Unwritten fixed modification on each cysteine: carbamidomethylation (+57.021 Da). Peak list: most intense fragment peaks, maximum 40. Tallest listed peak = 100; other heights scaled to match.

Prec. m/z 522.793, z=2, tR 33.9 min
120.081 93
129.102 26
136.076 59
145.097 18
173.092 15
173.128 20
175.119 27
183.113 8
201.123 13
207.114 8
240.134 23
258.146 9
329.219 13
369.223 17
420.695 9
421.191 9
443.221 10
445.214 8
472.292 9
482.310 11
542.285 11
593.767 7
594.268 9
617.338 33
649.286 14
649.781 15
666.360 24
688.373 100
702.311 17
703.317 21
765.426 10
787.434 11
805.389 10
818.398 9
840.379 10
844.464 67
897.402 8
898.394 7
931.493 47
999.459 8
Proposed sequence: LSGVASNIQR
P(correct): 99%
PTMs: none
Chemical formula: C43H77N15O15
Calculated monoisotopic mass: 1043.5724 Da
Explained intensity: 43%
Cleavages seen: 6 of 9
From protein: Rho GTPase-activating protein 32 (ARHGAP32, A7KAX9)
Observed mass: 1043.571 Da
Order not shown by the fragments: S6-Q9
Assigned peaks:
m/z 173.128: a2+
m/z 175.119: y1+
m/z 183.113: b2-H2O+
m/z 201.123: b2+
m/z 240.134: b3-H2O+
m/z 258.146: b3+
m/z 617.338: y5+
m/z 688.373: y6+
m/z 787.434: y7+
m/z 844.464: y8+
m/z 931.493: y9+

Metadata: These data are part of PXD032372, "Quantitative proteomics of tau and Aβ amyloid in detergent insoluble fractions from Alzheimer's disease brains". Origin (species): Homo sapiens. Conditions of this sample: material: frontal cortex; clinical group: Alzheimer's disease. Proteolytic enzyme: trypsin. Mass spectrometer Orbitrap Eclipse, fragmentation HCD.